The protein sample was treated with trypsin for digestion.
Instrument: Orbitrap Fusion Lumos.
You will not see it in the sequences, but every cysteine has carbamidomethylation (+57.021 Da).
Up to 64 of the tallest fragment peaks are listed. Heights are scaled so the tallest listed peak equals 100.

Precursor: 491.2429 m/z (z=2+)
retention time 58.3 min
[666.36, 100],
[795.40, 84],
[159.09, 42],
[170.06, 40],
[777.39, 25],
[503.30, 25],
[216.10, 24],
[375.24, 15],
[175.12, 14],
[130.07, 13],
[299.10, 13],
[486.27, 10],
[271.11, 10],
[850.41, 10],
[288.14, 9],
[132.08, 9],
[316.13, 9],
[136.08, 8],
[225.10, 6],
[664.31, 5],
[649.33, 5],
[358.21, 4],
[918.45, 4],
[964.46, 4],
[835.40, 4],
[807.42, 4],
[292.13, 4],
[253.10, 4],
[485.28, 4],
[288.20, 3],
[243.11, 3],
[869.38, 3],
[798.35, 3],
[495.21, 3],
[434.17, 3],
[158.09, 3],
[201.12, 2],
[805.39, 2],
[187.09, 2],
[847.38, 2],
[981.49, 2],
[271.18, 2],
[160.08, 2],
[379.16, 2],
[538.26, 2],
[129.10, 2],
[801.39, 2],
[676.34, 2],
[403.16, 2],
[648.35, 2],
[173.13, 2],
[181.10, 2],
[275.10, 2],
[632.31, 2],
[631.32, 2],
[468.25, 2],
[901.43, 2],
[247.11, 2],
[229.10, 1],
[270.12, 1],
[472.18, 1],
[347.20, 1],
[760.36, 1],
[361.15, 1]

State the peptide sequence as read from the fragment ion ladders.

With m/z 491.2429 and charge 2+, the precursor has a neutral mass of 980.471 Da.

The y series goes from the C-terminus, and its starting value is water plus a proton (19.018):
y1 175.12: +156.10 = R
y2 288.20: +113.08 = L/I
y3 375.24: +87.04 = S
y4 503.30: +128.06 = Q
y5 666.36: +163.06 = Y
y6 795.40: +129.04 = E
The whole peptide (MH+) lies 186.08 above the last y ion, matching W

WEYQSLR matches; calculated mass 980.472 Da. The steps do not tell L from I, so the letters chosen there are not shown by the ladders.

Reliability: 99%
Assigned peaks:
136.08 immonium Y
158.09 y1-NH3+
159.09 immonium W
173.13 int(SL-CO)
175.12 y1+
201.12 int(SL)
271.18 y2-NH3+
288.14 a2+
288.20 y2+
292.13 int(YQ)
316.13 b2+
358.21 y3-NH3+
361.15 int(YQS-H2O)
375.24 y3+
379.16 int(YQS)
485.28 y4-H2O+
486.27 y4-NH3+
503.30 y4+
648.35 y5-H2O+
649.33 y5-NH3+
666.36 y5+
777.39 y6-H2O+
795.40 y6+